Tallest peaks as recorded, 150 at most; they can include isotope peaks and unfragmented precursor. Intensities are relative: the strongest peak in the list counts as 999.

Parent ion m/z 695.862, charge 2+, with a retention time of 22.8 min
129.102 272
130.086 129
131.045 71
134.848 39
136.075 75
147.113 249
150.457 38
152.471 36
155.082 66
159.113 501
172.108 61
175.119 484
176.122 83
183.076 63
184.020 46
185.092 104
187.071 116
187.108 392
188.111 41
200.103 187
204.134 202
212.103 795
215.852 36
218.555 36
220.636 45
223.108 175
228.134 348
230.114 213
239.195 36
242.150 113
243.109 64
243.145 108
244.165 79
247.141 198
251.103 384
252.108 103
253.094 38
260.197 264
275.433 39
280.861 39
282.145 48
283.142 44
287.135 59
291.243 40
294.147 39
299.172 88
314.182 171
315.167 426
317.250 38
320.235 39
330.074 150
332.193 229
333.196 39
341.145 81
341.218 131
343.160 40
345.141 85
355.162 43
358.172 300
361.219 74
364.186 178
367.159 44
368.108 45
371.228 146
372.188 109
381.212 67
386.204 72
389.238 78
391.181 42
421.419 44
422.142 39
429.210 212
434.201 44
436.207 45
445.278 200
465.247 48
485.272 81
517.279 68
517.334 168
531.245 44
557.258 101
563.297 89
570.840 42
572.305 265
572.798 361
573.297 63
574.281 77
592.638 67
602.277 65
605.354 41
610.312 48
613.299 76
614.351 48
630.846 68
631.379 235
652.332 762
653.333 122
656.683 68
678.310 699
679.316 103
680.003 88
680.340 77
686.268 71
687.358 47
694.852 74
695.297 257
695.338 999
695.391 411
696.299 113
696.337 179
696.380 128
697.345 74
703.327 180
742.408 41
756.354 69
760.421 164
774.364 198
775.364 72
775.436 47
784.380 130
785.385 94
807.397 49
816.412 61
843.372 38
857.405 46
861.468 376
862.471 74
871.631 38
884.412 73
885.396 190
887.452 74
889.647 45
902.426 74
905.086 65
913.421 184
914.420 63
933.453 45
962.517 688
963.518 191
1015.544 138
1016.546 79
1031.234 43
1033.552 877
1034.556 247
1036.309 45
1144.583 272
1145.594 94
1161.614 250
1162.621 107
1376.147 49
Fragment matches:
- 147.113: y1 +K
- 260.197: y2 +L
- 389.238: y3 +E
- 517.334: y4 +K
- 631.379: y5 +N
- 760.421: y6 +E
- 861.468: y7 +T
- 962.517: y8 +T
- 1033.552: y9 +A
- 517.279: y9++
- 1161.614: y10 +Q
- 630.846: y11++ +V
- 131.045: b1 +[Carbamyl]-S
- 230.114: b2 +V
- 358.172: b3 +Q
- 429.210: b4 +A
- 129.102: y1-H2O
- 130.086: y1-NH3
- 371.228: y3-H2O
- 614.351: y5-NH3
- 742.408: y6-H2O
- 1015.544: y9-H2O
- 1144.583: y10-NH3
- 572.305: y10-H2O++
- 572.798: y10-NH3++
- 212.103: b2-H2O
- 341.145: b3-NH3
- 613.299: b6-H2O
- 557.258: b10-H2O++
- 299.172: int. VQA
- 345.141: int. TEN
- 372.188: int. ENK
- 485.272: int. NKEL
- 573.297: y10-NH3++ isotope
- 862.471: y7 isotope
- 963.518: y8 isotope
- 1016.546: y9-H2O isotope
- 1034.556: y9 isotope
- 1145.594: y10-NH3 isotope
- 1162.621: y10 isotope
Shortlist:
  [Carbamyl]-SVQATTENKELK (0.99)
Calculated monoisotopic mass: 1389.7100 Da
Share of listed intensity explained: 38%
Protein match: Delta(3,5)-Delta(2,4)-dienoyl-CoA isomerase, mitochondrial (ECH1, Q13011)
Location: 310-321
Organism: Homo sapiens
Residues whose order the peaks leave open: none

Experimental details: Biological source: Homo sapiens. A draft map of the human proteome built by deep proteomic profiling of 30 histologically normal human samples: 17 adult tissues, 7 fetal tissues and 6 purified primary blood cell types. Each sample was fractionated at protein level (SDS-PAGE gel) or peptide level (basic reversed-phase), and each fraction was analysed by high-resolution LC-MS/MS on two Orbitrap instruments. Sample details: clinical group: histologically normal; time: fetal; material: ovary; extract: basic reversed-phase peptide fractionation; method: basic reversed-phase fractionation, LTQ Orbitrap Elite; fraction: 07. Protease used: trypsin. Fragmentation | HCD.